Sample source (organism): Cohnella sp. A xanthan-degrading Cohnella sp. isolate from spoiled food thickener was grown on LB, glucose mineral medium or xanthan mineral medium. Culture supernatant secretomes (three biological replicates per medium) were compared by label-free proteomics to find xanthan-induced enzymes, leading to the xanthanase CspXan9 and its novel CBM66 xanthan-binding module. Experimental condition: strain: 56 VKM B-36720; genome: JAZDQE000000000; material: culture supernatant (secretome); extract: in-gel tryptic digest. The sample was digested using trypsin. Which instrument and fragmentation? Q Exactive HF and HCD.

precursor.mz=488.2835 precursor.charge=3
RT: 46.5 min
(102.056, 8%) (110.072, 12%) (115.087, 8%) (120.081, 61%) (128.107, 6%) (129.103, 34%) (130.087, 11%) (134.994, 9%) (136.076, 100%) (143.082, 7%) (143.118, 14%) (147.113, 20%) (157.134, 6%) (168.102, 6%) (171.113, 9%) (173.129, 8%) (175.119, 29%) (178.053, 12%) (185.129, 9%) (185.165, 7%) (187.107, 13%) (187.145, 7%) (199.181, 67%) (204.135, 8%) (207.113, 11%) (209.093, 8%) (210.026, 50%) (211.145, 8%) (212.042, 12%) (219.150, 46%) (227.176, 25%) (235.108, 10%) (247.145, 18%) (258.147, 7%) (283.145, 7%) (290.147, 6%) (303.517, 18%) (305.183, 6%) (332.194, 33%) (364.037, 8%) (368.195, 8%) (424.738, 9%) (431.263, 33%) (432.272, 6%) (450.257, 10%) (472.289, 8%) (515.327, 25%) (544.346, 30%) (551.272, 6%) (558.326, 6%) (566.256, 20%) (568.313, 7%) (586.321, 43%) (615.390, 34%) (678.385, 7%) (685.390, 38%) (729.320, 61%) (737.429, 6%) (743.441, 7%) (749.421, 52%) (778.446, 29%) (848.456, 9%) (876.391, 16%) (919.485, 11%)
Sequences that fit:
1) KEGSLAVYAIVGQK (secure)
Molecular formula: C66H111N17O20
Calculated monoisotopic mass: 1461.8191 Da
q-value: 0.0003
Measured neutral mass: 1461.829 Da
Annotation:
* 102.056 = immonium E
* 129.103 = y1-H2O
* 130.087 = y1-NH3
* 136.076 = immonium Y
* 147.113 = y1
* 258.147 = b2
* 332.194 = y3
* 431.263 = y4
* 544.346 = y5
* 558.326 = a6
* 568.313 = b6-H2O
* 586.321 = b6
* 615.390 = y6
* 685.390 = b7
* 778.446 = y7
* 848.456 = b8
* 919.485 = b9